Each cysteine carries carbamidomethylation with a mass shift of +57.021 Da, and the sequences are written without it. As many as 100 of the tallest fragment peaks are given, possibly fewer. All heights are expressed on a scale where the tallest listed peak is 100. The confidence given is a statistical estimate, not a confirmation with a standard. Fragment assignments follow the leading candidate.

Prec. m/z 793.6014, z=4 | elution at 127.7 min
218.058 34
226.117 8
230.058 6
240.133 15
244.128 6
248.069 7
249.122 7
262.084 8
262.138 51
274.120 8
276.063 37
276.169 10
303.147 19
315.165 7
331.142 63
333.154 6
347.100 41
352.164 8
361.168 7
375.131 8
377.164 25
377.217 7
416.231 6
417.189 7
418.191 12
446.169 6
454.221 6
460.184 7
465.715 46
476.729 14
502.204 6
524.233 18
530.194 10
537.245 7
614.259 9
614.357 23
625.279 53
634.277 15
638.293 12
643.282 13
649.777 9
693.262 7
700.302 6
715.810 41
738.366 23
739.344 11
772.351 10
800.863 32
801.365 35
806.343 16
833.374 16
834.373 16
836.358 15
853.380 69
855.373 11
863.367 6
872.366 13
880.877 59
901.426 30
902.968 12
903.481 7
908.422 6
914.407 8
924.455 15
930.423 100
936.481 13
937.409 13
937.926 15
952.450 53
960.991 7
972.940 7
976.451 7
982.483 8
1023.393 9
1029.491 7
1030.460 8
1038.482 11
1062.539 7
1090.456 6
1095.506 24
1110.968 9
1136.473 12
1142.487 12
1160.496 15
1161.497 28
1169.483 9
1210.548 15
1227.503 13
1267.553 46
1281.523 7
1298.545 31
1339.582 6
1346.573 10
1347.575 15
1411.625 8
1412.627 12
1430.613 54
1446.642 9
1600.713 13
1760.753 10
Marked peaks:
| m/z | ion |
|---|---|
| 262.14 | y2+ +DK |
| 377.16 | y3+ +D |
| 524.23 | y4+ +F |
| 625.28 | y5+ +T |
| 738.37 | y6+ +I |
| 901.43 | y7+ +Y |
| 1038.48 | y8+ +H |
| 1095.51 | y9+ +G |
| 1267.55 | y11+ +GD |
| 634.28 | y11++ |
| 1430.61 | y12+ +Y |
| 715.81 | y12++ |
| 772.35 | y13++ +I |
| 1600.71 | y14+ +G |
| 800.86 | y14++ |
| 1760.75 | y15+ +C |
| 880.88 | y15++ |
| 972.94 | y17++ +AI |
| 1030.46 | y18++ +D |
| 276.17 | b2+ +KF |
| 377.22 | b3+ +T |
| 537.25 | b4+ +C |
| 638.29 | b5+ +T |
| 739.34 | b6+ +T |
| 853.38 | b7+ +N |
| 952.45 | b8+ +V |
| 476.73 | b8++ |
| 1227.50 | b10+ +CD |
| 614.26 | b10++ |
| 1298.55 | b11+ +A |
| 649.78 | b11++ |
| 1411.63 | b12+ +I |
| 244.13 | y2-H2O+ |
| 872.37 | y15-NH3++ |
| 361.17 | b6-H2O++ |
| 836.36 | b7-NH3+ |
| 418.19 | b7-H2O++ |
| 1281.52 | b11-NH3+ |
| 924.46 | a8+ |
| 218.06 | int. CG |
| 248.07 | int. CD-CO |
| 249.12 | int. FT |
| 262.08 | int. TC |
| 274.12 | int. IC |
| 276.06 | int. CD |
| 315.17 | int. TNV |
| 331.14 | int. ICG |
| 347.10 | int. CDA |
| 375.13 | int. VCD |
| 446.17 | int. VCDA |
| 460.18 | int. CDAI |
| 801.37 | y14++ M+1 |
| 1412.63 | b12+ M+1 |
Proposed sequence: KFTCTTNVCDAICGIYGDGHYITFDDK (prob. 99%)
Modifications: only the fixed ones | Molecular formula: C137H203N35O46S3 | Share of listed intensity explained: 65% | Cleavages seen: 23 of 26 | Protein: VWFD domain-containing protein (A0A671UB16) | Position in protein: 773-799 | Order not shown by the fragments: K1-F2, G17-D18, D26-K27
Apparently also in the isolation window: TWHDLGYDTAWVPPNCGMVR, charge 3, m/z 792.36; its peaks: y7+ 833.37, y8+ 930.42, y9+ 1029.49, b10+ 1160.50, b11+ 1346.57

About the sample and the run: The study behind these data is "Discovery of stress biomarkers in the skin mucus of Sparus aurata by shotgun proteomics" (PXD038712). Organism of origin: Sparus aurata. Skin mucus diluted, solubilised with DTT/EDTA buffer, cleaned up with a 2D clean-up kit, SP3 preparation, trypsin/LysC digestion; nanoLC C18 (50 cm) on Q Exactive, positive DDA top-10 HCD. Sample conditions: material: skin mucus; treatment: hypoxia. Proteins were digested with trypsin. Instrument of acquisition: Q Exactive.